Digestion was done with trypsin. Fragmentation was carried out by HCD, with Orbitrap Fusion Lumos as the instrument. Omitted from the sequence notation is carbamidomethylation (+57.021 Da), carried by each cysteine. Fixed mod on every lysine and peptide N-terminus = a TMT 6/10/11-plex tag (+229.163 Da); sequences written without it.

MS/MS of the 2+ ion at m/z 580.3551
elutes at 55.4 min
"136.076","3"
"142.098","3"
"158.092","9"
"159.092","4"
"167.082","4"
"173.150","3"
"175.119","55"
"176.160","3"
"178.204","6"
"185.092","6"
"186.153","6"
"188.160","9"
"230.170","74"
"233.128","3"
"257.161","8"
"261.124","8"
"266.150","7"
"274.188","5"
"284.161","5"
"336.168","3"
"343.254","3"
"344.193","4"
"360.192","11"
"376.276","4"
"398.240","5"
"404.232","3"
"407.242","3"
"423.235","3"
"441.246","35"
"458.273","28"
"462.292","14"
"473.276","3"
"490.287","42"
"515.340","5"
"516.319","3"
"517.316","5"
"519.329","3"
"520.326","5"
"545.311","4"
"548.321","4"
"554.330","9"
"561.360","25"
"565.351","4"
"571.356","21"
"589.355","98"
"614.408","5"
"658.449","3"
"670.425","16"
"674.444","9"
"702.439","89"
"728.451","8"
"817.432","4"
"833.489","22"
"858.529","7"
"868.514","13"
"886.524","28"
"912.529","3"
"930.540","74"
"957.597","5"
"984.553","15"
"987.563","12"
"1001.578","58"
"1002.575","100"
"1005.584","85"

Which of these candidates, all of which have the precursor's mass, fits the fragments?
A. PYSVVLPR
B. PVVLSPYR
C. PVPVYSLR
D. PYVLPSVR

Answer: D
Compare the matched b and y ions: 4 for A, 2 for B, 2 for C and 10 for D.

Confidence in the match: 99%
Matched peaks: 589.355 (b3), 702.439 (b4), 230.170 (intact tag), 175.119 (y1), 490.287 (b2), 441.246 (y4-NH3), 886.524 (b6), 458.273 (y4), 561.360 (a3), 833.489 (y7), 571.356 (y5), 670.425 (y6), 462.292 (a2), 868.514 (b6-H2O), 554.330 (y5-NH3), 158.092 (y1-NH3), 674.444 (a4), 257.161 (y2-NH3), 858.529 (a6), 266.150 (internal PSV-H2O), 185.092 (internal PS), 274.188 (y2), 284.161 (internal PSV), 344.193 (y3-NH3), 167.082 (internal PS-H2O), 136.076 (Imm-Y), 473.276 (internal YVLP)